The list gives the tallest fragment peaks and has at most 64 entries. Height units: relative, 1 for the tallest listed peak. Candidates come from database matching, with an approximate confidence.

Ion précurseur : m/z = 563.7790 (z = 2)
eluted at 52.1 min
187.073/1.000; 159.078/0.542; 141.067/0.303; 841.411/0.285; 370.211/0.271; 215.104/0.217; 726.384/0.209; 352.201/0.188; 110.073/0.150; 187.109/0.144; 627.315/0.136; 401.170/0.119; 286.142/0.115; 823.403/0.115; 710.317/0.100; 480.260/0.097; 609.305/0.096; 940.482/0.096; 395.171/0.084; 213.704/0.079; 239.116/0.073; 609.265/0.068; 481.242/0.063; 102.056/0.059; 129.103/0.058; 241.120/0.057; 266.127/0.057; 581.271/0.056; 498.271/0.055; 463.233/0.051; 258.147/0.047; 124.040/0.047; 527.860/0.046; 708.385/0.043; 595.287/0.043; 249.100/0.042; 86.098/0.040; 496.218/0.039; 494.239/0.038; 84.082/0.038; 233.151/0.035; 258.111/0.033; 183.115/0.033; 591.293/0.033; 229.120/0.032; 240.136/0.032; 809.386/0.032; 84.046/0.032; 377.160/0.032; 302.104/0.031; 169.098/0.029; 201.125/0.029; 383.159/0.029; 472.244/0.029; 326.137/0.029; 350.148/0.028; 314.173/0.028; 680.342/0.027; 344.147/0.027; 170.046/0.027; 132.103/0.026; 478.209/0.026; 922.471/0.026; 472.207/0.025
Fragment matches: y1 +L = 132.10, y2 +T = 233.15, y3 +H = 370.21, y4 +Q = 498.27, y5 +E = 627.32, y6 +V = 726.38, y7 +D = 841.41, y8 +V = 940.48, b2 +GE = 187.07, b3 +V = 286.14, b4 +D = 401.17, y3-H2O = 352.20, y4-H2O = 480.26, y4-NH3 = 481.24, y5-H2O = 609.31, y7-H2O = 823.40, y8-H2O = 922.47, b4-H2O = 383.16, a2 = 159.08, a3 = 258.15, int(VD-CO) = 187.11, int(EV-CO) = 201.13, int(VD) = 215.10, int(EV) = 229.12, int(HT) = 239.12, int(EQ) = 258.11, int(QH) = 266.13, int(VDV) = 314.17, int(EVD-H2O) = 326.14, int(EVD) = 344.15, int(EQH-H2O) = 377.16, int(EQH) = 395.17, int(DVEQ) = 472.21, int(VEQH) = 494.24, int(EQHT) = 496.22, imm. E-H2O = 84.05, imm. L/I = 86.10, imm. E = 102.06, imm. H = 110.07
Putative peptide: GEVDVEQHTL
Probability correct: 0.99
PTMs: none
Molecular formula: C47H75N13O19
Mass error: +11.7 ppm
Backbone bonds with an ion: 8 of 9
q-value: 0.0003
Observed mass: 1125.543 Da
Residues the ladder does not order: G1-E2

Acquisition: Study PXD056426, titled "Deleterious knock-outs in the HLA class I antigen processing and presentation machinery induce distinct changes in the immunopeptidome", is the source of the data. The sample originates from Homo sapiens. Recorded for this sample: strain: HAP1; material: cultured cells; extract: HLA class I immunopeptides (W6/32 immunoprecipitation). Protease: none. Instrument and fragmentation method: Q Exactive HF, HCD.